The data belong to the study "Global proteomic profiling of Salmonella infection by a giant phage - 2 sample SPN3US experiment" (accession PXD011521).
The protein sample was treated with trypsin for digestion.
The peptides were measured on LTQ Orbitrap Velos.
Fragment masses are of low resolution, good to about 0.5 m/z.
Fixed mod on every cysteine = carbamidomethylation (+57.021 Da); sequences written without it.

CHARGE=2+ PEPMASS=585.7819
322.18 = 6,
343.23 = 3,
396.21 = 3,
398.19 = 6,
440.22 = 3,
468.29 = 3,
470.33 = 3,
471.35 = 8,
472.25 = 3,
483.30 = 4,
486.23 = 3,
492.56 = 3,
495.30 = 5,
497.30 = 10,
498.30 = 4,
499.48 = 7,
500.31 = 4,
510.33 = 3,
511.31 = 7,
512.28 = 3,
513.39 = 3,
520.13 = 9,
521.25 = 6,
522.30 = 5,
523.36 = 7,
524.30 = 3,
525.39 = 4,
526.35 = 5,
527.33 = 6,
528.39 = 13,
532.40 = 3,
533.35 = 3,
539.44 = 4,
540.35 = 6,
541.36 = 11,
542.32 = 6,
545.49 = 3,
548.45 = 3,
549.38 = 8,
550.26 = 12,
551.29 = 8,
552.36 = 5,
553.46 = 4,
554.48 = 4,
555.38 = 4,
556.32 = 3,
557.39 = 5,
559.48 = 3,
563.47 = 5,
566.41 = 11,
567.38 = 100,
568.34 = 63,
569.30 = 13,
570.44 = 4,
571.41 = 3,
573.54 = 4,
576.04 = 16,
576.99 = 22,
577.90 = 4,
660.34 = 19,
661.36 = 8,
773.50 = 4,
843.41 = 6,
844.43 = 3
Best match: DGGPAIYGHQR
Confidence: confident
Formula: C50H75N17O16 | Theoretical neutral mass: 1169.5578 Da | Explained intensity: 18% | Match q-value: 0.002 | Measured neutral mass: 1169.549 Da
What each peak is:
322.18 = 6 unassigned,
343.23 = 3 unassigned,
396.21 = 3 unassigned,
398.19 = 6 b5,
440.22 = 3 y3,
468.29 = 3 unassigned,
470.33 = 3 unassigned,
471.35 = 8 unassigned,
472.25 = 3 unassigned,
483.30 = 4 unassigned,
486.23 = 3 unassigned,
492.56 = 3 unassigned,
495.30 = 5 unassigned,
497.30 = 10 y4,
498.30 = 4 y4 iso1,
499.48 = 7 unassigned,
500.31 = 4 unassigned,
510.33 = 3 unassigned,
511.31 = 7 b6,
512.28 = 3 unassigned,
513.39 = 3 unassigned,
520.13 = 9 unassigned,
521.25 = 6 unassigned,
522.30 = 5 unassigned,
523.36 = 7 unassigned,
524.30 = 3 unassigned,
525.39 = 4 unassigned,
526.35 = 5 unassigned,
527.33 = 6 unassigned,
528.39 = 13 y10^2+,
532.40 = 3 unassigned,
533.35 = 3 unassigned,
539.44 = 4 unassigned,
540.35 = 6 unassigned,
541.36 = 11 unassigned,
542.32 = 6 unassigned,
545.49 = 3 unassigned,
548.45 = 3 unassigned,
549.38 = 8 unassigned,
550.26 = 12 unassigned,
551.29 = 8 unassigned,
552.36 = 5 unassigned,
553.46 = 4 unassigned,
554.48 = 4 unassigned,
555.38 = 4 unassigned,
556.32 = 3 unassigned,
557.39 = 5 unassigned,
559.48 = 3 unassigned,
563.47 = 5 unassigned,
566.41 = 11 unassigned,
567.38 = 100 unassigned,
568.34 = 63 unassigned,
569.30 = 13 unassigned,
570.44 = 4 unassigned,
571.41 = 3 unassigned,
573.54 = 4 unassigned,
576.04 = 16 unassigned,
576.99 = 22 precursor-18^2+,
577.90 = 4 unassigned,
660.34 = 19 y5,
661.36 = 8 y5 iso1,
773.50 = 4 y6,
843.41 = 6 unassigned,
844.43 = 3 unassigned